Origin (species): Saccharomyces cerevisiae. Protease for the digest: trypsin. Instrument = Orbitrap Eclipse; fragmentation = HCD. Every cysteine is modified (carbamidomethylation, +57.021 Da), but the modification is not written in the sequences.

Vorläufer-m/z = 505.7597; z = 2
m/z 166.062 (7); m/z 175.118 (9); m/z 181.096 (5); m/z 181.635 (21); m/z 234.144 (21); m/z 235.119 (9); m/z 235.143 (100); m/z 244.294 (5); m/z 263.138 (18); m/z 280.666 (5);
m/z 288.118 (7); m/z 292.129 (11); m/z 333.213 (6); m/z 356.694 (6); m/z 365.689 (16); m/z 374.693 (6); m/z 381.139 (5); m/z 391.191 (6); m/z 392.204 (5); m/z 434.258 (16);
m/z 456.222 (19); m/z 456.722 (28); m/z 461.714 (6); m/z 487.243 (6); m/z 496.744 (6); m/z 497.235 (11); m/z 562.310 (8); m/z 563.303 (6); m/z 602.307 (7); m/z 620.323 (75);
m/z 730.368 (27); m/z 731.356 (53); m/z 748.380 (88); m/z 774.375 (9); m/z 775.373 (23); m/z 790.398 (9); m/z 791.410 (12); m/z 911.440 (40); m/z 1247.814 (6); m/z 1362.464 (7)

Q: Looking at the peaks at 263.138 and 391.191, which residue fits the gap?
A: Subtraction gives 128.053, which matches the residue mass of glutamine (Q) (128.059).

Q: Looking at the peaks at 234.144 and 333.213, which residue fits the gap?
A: The gap is 99.069, which matches valine (V), residue mass 99.068.

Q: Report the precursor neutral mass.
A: 1009.505 Da; that is (m/z − 1.00728) times 2.

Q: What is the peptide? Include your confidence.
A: VYQGETVSK [99%]

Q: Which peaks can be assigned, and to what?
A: 234.144 y2, 333.213 y3, 434.258 y4, 563.303 y5, 620.323 y6, 748.380 y7, 374.693 y7(2+), 911.440 y8, 456.222 y8(2+), 263.138 b2, 391.191 b3, 602.307 y6-H2O, 730.368 y7-H2O, 731.356 y7-NH3, 365.689 y7-H2O(2+), 235.143 a2, 288.118 GET internal, 292.129 YQ internal